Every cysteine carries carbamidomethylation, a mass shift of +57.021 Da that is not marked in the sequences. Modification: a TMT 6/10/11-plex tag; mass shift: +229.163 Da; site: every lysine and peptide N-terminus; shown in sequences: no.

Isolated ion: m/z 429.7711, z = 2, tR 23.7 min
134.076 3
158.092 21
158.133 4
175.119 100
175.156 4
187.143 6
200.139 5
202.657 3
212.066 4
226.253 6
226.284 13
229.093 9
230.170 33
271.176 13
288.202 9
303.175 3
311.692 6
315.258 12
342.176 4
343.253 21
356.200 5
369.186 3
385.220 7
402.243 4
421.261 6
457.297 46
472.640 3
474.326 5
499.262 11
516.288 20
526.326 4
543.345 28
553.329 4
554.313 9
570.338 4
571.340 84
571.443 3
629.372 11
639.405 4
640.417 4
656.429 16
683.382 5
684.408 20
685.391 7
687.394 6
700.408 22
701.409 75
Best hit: LGGGGLR
Confidence in the match: more likely than not, 65%
Alternative assignments: something unlisted [less likely, 35%]
Observed mass: 857.528 Da
Fragment ions:
mz,ion
175.119,y1
571.340,b5
457.297,b3
230.170,intact tag
543.345,a5
343.253,b1
158.092,y1-NH3
516.288,y6
271.176,y2-NH3
315.258,a1
499.262,y6-NH3
229.093,internal-GGGG
288.202,y2
385.220,y4-NH3
421.261,prec-NH3++
553.329,b5-H2O
402.243,y4

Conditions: The sample was taken from Homo sapiens. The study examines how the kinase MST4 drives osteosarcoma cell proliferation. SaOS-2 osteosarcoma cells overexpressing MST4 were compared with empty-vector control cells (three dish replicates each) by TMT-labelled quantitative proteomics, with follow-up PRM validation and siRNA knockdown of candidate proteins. Sample details: strain: SaOS-2; material: osteosarcoma cells; tmt mix: MST4 overexpression and empty vector control, three replicates each. Protein cleavage by trypsin. Acquisition: HCD on Orbitrap Fusion.